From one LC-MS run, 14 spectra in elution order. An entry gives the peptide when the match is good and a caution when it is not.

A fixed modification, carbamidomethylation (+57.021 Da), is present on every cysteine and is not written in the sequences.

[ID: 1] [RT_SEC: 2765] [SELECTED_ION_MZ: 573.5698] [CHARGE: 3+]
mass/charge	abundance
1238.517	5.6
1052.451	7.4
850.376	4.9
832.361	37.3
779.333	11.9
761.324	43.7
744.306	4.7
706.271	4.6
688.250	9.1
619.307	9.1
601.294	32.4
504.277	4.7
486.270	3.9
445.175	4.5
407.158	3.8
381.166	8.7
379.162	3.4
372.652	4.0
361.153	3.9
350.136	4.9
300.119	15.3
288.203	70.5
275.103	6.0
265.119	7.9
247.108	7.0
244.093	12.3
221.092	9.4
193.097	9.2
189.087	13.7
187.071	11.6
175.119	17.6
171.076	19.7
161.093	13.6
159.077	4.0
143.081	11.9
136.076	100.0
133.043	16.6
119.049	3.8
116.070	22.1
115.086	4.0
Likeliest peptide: not identified

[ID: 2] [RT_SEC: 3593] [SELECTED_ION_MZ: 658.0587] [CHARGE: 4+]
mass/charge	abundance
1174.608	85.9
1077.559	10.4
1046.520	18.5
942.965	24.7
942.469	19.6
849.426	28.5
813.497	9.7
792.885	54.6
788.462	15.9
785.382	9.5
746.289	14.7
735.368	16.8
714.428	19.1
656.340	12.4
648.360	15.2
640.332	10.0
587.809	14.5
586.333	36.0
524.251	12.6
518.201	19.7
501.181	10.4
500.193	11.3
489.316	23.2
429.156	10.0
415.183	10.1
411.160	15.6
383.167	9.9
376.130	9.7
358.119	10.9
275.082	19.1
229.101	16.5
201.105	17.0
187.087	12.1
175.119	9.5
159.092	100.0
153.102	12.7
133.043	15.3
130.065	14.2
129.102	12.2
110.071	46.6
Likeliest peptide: CNTAAPMWLN[Deamidated]GTHPSSDEGIVSRK [high, 99%]
Modified residues: deamidation on N10
Bond coverage: 12 of 23
Residues whose order the peaks leave open: C1-N2, P6-M7, G11-T12, S15-D17, E18-I20, V21-K24
Fragment ions:
mz,ion
110.071,H immonium
129.102,y1-H2O
133.043,a1
159.092,W immonium
201.105,PM-CO internal
229.101,PM internal
275.082,b2
358.119,b3-H2O
376.130,b3
411.160,N[Deamidated]GTH internal
415.183,PMW internal
429.156,b4-H2O
489.316,y4
500.193,b5-H2O
501.181,b5-NH3
518.201,b5
587.809,y11 2+
656.340,y12 2+
735.368,y14 2+
746.289,b7
788.462,y7
792.885,y15 2+
849.426,y16 2+
942.469,y17 2+
942.965,y17 2+ M+1
1077.559,y10
1174.608,y11

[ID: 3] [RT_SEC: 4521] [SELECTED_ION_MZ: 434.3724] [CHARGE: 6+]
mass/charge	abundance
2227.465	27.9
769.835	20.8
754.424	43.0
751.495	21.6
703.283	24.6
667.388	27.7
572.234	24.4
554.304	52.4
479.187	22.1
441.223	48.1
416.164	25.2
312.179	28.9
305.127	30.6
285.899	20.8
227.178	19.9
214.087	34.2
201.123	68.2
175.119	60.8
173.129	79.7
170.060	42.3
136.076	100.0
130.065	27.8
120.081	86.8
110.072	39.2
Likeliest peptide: WHCQCKQDFN[Deamidated]ITDISLLEHR [fairly high, 85%]; something unlisted [very low, 15%]
Modified residues: deamidation on N10
Bond coverage: 8 of 19
Residues whose order the peaks leave open: W1-D8, F9-N10, I11-I14
Fragment ions:
mz,ion
110.072,H immonium
120.081,F immonium
173.129,IS-CO internal
175.119,y1
201.123,IS internal
227.178,LL internal
312.179,y2
441.223,y3
554.304,y4
572.234,b8 2+
667.388,y5
703.283,b10 2+
754.424,y6

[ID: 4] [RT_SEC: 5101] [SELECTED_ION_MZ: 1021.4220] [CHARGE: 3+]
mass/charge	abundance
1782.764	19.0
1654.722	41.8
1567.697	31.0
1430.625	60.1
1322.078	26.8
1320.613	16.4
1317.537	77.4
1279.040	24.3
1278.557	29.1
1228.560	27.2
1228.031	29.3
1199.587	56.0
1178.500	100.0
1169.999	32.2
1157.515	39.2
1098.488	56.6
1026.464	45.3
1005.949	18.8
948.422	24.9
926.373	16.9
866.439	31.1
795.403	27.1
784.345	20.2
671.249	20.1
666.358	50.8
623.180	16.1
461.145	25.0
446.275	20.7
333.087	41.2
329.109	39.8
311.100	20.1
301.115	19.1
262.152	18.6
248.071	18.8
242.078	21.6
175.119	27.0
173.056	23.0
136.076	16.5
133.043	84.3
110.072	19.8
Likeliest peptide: GN[Deamidated]CSSTVCGQDLQSHLCMCAEGYALSR [fairly high, 90%]
Modified residues: deamidation on N2
Bond coverage: 22 of 26
Residues whose order the peaks leave open: G1-N2, G9-Q10, G22-Y23, A24-L25
Fragment ions:
mz,ion
110.072,H immonium
133.043,C(cam) immonium
136.076,Y immonium
173.056,b2
175.119,y1
248.071,CS internal
262.152,y2
301.115,GQD internal
333.087,b3
446.275,y4
461.145,CGQD internal
666.358,y6
784.345,y13 2+
795.403,y7
866.439,y8
948.422,y16 2+
1005.949,y17 2+
1026.464,y9
1098.488,y19 2+
1157.515,y10
1169.999,y20-NH3 2+
1178.500,y20 2+
1228.031,y21 2+
1278.557,y22 2+
1317.537,y11
1322.078,y23 2+
1430.625,y12
1567.697,y13
1654.722,y14
1782.764,y15

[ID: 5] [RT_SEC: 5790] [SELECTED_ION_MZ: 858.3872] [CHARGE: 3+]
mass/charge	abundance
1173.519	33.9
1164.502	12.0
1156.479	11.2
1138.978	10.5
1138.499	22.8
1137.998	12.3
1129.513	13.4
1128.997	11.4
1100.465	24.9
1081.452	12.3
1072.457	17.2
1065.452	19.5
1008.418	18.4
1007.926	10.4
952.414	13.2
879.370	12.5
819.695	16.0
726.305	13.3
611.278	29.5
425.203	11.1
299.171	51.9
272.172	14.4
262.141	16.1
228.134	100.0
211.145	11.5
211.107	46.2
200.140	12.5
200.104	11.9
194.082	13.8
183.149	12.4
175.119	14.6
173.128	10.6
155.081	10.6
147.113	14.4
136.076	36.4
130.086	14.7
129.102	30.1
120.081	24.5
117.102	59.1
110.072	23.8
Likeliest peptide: VQALEEANNDLENKIQDWYDK with a calcium ion in place of two protons (+37.947 Da) (unlocalised) [low, 40%]; something unlisted [low, 60%]
Fragment ions:
mz,ion
129.102,y1-H2O
130.086,y1-NH3
136.076,Y immonium
147.113,y1
200.104,QA internal
200.140,a2
211.107,b2-NH3
228.134,b2
262.141,y2
299.171,b3
425.203,y3
611.278,y4
726.305,y5
952.414,y15 2+
1007.926,y16-H2O 2+
1008.418,y16-NH3 2+
1072.457,y17-H2O 2+
1081.452,y17 2+
1128.997,y18-H2O 2+
1137.998,y18 2+
1138.499,y18 2+ M+1
1164.502,y19-H2O 2+
1173.519,y19 2+

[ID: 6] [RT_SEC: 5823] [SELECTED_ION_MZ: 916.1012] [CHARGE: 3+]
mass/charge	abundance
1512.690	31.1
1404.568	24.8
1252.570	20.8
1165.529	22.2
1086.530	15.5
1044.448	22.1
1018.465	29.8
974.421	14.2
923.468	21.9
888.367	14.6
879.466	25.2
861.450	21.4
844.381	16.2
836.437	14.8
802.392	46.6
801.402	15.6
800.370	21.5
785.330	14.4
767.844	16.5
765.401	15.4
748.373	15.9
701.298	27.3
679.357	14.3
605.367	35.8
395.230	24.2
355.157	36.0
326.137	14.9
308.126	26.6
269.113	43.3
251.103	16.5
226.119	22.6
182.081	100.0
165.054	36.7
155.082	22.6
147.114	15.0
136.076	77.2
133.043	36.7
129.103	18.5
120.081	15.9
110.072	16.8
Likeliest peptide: NHNSLLSLPQEPYSFSEPAQQ[Deamidated]AMR with an M+1 precursor [fairly high, 85%]; something unlisted [very low, 15%]
Modified residues: deamidation on Q21
Bond coverage: 7 of 23
Residues whose order the peaks leave open: N1-L6, S7-L8, P9-E11, P12-Y13, S16-E17, P18-R24
Fragment ions:
mz,ion
110.072,H immonium
120.081,F immonium
136.076,Y immonium
679.357,b6
748.373,b7-H2O
802.392,y7
879.466,b8
1018.465,y9
1165.529,y10
1252.570,y11
1512.690,y13

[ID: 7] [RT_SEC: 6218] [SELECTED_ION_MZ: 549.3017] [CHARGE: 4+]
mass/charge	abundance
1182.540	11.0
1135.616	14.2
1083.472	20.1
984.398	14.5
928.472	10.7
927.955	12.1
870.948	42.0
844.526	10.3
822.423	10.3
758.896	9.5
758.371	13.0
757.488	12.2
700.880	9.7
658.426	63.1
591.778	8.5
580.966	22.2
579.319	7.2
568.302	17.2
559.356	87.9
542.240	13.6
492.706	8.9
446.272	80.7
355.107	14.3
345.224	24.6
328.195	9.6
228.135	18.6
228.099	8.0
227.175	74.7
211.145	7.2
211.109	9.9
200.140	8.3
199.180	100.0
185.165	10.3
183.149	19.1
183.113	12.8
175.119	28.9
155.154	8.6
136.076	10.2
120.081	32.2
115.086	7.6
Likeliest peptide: ILLNPQDKDGSFSVVITGLR plus a sodium ion in place of a proton (+21.982 Da), site not determined [fairly high, 90%]
Fragment ions:
mz,ion
120.081,F immonium
175.119,y1
199.180,a2
200.140,LN-CO internal
227.175,b2
228.135,LN internal
328.195,y3-NH3
345.224,y3
446.272,y4
559.356,y5
580.966,y16 3+
658.426,y6
700.880,y13 2+
757.488,y7
822.423,y15 2+
844.526,y8
870.948,y16 2+

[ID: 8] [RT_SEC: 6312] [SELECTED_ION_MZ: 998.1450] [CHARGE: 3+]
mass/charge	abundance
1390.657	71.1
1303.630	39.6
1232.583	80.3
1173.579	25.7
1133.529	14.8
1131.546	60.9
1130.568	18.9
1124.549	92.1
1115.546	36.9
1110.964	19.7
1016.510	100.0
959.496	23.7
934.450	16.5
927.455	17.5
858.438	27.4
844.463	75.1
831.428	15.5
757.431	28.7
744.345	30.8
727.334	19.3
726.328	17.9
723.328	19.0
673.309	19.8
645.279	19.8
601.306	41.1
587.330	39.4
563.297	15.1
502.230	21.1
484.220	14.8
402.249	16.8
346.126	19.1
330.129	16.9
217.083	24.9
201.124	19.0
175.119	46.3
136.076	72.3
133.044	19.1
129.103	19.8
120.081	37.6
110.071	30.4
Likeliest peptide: VN[Deamidated]LSEEAPPGSYVSGISATDGDSGLNANLR with an M+1 precursor [fairly high, 90%]
Modified residues: deamidation on N2
Bond coverage: 13 of 29
Residues whose order the peaks leave open: V1-E6, P8-I16, G24-L25, N26-A27, N28-L29
Fragment ions:
mz,ion
136.076,Y immonium
175.119,y1
201.124,LS internal
217.083,SE internal
330.129,EEA internal
346.126,SEE internal
402.249,y3
502.230,PPGSY internal
587.330,y5
673.309,b6
726.328,b7-H2O
727.334,b7-H2O M+1
744.345,b7
757.431,y7
844.463,y8
959.496,y9
1016.510,y10
1115.546,y23-H2O 2+
1124.549,y23 2+
1131.546,y11
1232.583,y12
1303.630,y13
1390.657,y14

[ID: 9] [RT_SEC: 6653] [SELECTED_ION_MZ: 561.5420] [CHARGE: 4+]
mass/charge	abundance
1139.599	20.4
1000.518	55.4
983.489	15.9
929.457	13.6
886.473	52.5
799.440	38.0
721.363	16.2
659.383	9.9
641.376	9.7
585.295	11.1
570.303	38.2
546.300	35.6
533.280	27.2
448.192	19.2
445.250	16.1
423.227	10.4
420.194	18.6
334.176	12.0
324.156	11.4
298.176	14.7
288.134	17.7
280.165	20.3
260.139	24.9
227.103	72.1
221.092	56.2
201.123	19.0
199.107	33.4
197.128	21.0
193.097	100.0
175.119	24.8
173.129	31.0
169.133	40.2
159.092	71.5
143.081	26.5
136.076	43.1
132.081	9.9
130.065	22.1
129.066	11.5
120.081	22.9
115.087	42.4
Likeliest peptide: not identified

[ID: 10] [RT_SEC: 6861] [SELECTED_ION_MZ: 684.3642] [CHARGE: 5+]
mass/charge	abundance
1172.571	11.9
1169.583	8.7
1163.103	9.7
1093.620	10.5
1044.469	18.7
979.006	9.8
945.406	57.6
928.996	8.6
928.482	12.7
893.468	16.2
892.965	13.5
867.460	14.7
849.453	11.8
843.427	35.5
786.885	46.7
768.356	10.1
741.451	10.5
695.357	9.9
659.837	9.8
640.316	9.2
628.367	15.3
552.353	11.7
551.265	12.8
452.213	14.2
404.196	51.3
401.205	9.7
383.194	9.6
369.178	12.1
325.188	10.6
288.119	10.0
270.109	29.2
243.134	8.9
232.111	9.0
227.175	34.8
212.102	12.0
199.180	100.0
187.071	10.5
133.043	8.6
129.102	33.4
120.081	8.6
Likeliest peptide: IIEGEPNLKVPGN[Deamidated]VTAVLGETLKVPCHFPCK [medium, 70%]; IIEGEPN[Deamidated]LKVPGNVTAVLGETLKVPCHFPCK [very low, 10%]; something unlisted [very low, 20%]
These differ only in where the modification sits.
Fragment ions (first sequence):
mz,ion
120.081,F immonium
129.102,y1-H2O
133.043,C(cam) immonium
187.071,EG internal
199.180,a2
212.102,PN internal
227.175,b2
243.134,IE internal
270.109,PGN[Deamidated] internal
288.119,GET internal
325.188,PNL internal
369.178,VPGN[Deamidated] internal
401.205,LGET internal
404.196,y3
551.265,y4
552.353,PNLKV internal
786.885,y13 2+
843.427,y14 2+
892.965,y15 2+
893.468,y15 2+ M+1
928.482,y16 2+
945.406,y7
979.006,y17 2+
1044.469,y8
1093.620,b10
1172.571,y9

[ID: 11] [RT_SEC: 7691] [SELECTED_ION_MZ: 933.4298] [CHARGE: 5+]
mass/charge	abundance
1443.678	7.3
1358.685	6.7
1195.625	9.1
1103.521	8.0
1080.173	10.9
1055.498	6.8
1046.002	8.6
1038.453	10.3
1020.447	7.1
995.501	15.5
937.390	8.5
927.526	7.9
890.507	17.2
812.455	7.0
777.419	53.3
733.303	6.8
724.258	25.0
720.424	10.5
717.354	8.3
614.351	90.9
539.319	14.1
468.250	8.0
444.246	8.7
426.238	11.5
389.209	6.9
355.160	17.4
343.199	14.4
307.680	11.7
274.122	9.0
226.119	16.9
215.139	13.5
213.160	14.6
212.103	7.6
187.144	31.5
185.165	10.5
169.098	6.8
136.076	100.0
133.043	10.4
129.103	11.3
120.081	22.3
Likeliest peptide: TIQTICLPSM[Oxidation]YNDPQFGTSCEITGFGKEN[Deamidated]STDYLYPEQLK [low, 50%]; TIQTICLPSM[Oxidation]YN[Deamidated]DPQFGTSCEITGFGKENSTDYLYPEQLK [very low, 5%]; something unlisted [low, 45%]
Fragment ions (first sequence):
mz,ion
120.081,F immonium
129.103,y1-H2O
133.043,C(cam) immonium
136.076,Y immonium
187.144,a2
215.139,b2
226.119,PQ internal
274.122,IC internal
307.680,y5 2+
343.199,b3
355.160,PEQ internal
389.209,y6 2+
426.238,b4-H2O
444.246,b4
468.250,PEQL internal
539.319,b5-H2O
614.351,y5
717.354,b6
724.258,PSM[Oxidation]YND internal
777.419,y6
890.507,y7
1046.002,y18 2+

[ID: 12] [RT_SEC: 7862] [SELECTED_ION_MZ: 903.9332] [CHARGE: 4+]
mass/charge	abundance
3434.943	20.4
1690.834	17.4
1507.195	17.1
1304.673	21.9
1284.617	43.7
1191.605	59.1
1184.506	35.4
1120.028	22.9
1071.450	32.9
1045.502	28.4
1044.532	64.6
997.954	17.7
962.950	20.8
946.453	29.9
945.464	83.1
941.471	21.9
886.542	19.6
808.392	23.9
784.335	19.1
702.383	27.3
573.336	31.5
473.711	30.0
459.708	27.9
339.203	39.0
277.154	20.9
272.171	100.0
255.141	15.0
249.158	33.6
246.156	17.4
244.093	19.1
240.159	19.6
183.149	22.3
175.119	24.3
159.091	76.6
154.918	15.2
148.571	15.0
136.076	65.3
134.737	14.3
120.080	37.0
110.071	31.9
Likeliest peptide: YLCGAHS[Dehydrated]DGQLQEGSPIQAWQLFVNEESTIPR [very low, 20%]; YLCGAHSD[Dehydrated]GQLQEGSPIQAWQLFVNEESTIPR [very low, 15%]; something unlisted [medium, 65%]
These differ only in where the modification sits.
Fragment ions (first sequence):
mz,ion
110.071,H immonium
120.080,F immonium
136.076,Y immonium
159.091,W immonium
175.119,y1
244.093,NE internal
249.158,a2
255.141,y2-NH3
272.171,y2
277.154,b2
339.203,PIQ internal
573.336,y5
702.383,y6
784.335,b15-H2O 2+
945.464,y8
997.954,b19 2+
1044.532,y9
1184.506,b11
1191.605,y10
1304.673,y11

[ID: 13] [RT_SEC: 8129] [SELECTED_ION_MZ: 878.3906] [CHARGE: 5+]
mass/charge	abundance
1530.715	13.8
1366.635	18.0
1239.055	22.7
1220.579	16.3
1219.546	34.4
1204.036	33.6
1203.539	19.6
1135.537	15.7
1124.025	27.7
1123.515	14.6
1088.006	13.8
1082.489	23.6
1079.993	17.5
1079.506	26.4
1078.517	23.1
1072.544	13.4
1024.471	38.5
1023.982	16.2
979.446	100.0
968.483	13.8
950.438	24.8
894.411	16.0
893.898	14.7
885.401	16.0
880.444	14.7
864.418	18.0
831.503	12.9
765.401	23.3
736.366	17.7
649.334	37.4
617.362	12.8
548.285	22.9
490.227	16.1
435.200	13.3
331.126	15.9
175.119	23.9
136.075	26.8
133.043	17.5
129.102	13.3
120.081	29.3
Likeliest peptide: RYN[Deamidated]LTSQDVGSGTSN[Deamidated]NSQACAQFLEQYFHDSDLAQFMR [low, 45%]; RYN[Deamidated]LTSQDVGSGTSNN[Deamidated]SQACAQFLEQYFHDSDLAQFMR [low, 40%]; RYN[Deamidated]LTSQDVGSGTSNNSQ[Deamidated]ACAQFLEQYFHDSDLAQFMR [very low, 10%]
These differ only in where the modification sits.
Fragment ions (first sequence):
mz,ion
120.081,F immonium
133.043,C(cam) immonium
136.075,Y immonium
175.119,y1
331.126,SQD internal
435.200,b3
490.227,b8 2+
548.285,b4
649.334,b5
736.366,b6
765.401,y6
864.418,b7
880.444,y7
893.898,y14 2+
950.438,y15 2+
979.446,b8
1023.982,y16 2+
1078.517,b9
1079.506,y17-NH3 2+
1082.489,y9
1088.006,y17 2+
1123.515,y18 2+
1124.025,y18 2+ M+1
1135.537,b10
1203.539,y19 2+
1204.036,y19 2+ M+1
1219.546,y10
1239.055,y20 2+
1366.635,y11

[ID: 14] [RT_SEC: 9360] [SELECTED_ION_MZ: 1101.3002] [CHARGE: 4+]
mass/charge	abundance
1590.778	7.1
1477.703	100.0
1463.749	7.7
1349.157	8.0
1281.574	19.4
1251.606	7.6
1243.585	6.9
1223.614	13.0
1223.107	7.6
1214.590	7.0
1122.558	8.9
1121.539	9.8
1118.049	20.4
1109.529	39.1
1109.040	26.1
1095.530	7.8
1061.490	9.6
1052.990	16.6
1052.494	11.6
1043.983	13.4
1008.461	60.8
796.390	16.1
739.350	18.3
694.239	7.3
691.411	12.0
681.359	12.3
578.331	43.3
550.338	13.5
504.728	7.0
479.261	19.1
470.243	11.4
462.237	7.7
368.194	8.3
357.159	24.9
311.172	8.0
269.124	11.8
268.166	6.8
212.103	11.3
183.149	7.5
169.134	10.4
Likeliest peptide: QNESHN[Deamidated]FSGDIALLELQHSIPLGPNVLPVCLPDN[Deamidated]ETLYR [low, 40%]; QN[Deamidated]ESHNFSGDIALLELQHSIPLGPNVLPVCLPDN[Deamidated]ETLYR [very low, 35%]; something unlisted [very low, 25%]
These differ only in where the modification sits.
Fragment ions (first sequence):
mz,ion
212.103,PN internal
268.166,PLG internal
269.124,GPN internal
311.172,PNV internal
357.159,PVC internal
368.194,GPNV internal
470.243,LPVC internal
479.261,PLGPN internal
504.728,y8 2+
578.331,PLGPNV internal
681.359,y5
694.239,b6-NH3
739.350,y12 2+
796.390,y6
1008.461,y8
1052.494,b19-H2O 2+
1052.990,b19-NH3 2+
1061.490,b19 2+
1109.040,b20-H2O 2+
1109.529,b20-NH3 2+
1118.049,b20 2+
1121.539,y9
1214.590,b22-NH3 2+
1223.107,b22 2+
1223.614,b22 2+ M+1
1251.606,b23 2+
1281.574,y10
1477.703,y12
1590.778,y13

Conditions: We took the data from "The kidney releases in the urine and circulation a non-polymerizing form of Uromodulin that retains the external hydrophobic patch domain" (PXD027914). Organism: Homo sapiens. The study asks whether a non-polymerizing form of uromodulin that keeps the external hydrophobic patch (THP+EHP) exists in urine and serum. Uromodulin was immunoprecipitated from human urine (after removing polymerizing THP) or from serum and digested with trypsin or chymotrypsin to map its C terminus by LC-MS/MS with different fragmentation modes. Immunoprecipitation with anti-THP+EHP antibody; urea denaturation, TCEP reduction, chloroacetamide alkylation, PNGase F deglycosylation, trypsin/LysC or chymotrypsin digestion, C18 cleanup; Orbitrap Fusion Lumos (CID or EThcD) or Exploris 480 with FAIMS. Conditions of this sample: material: urine; method: Orbitrap Exploris 480, FAIMS 3 compensation voltages, 180 min gradient. Proteolysis was carried out with trypsin. MS/MS fragmentation: HCD.